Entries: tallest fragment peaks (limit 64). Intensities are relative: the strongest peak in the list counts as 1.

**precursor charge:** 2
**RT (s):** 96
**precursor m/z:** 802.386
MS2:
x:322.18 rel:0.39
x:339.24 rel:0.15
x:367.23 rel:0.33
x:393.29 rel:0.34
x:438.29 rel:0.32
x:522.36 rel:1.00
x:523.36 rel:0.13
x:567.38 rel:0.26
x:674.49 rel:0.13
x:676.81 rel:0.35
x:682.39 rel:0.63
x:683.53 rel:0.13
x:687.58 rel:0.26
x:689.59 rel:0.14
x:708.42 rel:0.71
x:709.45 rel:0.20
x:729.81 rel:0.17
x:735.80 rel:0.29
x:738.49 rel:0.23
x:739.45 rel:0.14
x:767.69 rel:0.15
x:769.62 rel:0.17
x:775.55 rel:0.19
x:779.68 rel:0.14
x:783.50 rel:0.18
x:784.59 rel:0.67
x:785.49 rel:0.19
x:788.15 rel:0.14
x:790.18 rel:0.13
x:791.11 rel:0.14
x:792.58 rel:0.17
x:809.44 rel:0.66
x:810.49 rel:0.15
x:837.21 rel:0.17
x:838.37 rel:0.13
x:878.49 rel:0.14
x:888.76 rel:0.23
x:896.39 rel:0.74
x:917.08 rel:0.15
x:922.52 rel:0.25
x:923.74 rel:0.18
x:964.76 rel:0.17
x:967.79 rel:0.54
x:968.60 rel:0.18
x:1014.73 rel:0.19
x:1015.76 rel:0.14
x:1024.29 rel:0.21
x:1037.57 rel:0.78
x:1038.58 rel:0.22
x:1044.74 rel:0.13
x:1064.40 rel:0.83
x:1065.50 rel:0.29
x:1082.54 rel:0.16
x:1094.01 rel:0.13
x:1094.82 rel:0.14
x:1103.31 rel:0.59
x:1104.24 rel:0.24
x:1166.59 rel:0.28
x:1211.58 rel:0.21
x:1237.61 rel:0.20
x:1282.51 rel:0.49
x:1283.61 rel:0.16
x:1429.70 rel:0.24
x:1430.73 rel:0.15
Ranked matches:
1. VN[Ammonia-loss]GIAEDLTWEAFR	likely
Peaks accounted for:
y2: 322.18
y3: 393.29
y4: 522.36
y5: 708.42
y6: 809.44
y7: 922.52
y8: 1037.57
y9: 1166.59
y10: 1237.61
b4: 367.23
b5: 438.29
b6: 567.38
b7: 682.39
b9: 896.39
b10: 1082.54
b11: 1211.58
b12: 1282.51
b13: 1429.70
b9-H2O: 878.49
a4: 339.24
y4 13C: 523.36
b7 13C: 683.53
y5 13C: 709.45
y6 13C: 810.49
y8 13C: 1038.58
b12 13C: 1283.61
b13 13C: 1430.73

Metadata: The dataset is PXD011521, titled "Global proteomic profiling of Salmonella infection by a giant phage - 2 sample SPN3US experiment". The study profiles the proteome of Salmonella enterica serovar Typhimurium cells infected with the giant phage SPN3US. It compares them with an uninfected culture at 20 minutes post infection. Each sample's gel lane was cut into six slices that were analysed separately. The digest was prepared with trypsin. The mass spectrometer was LTQ Orbitrap Velos. Fragment m/z values are accurate only to about 0.5.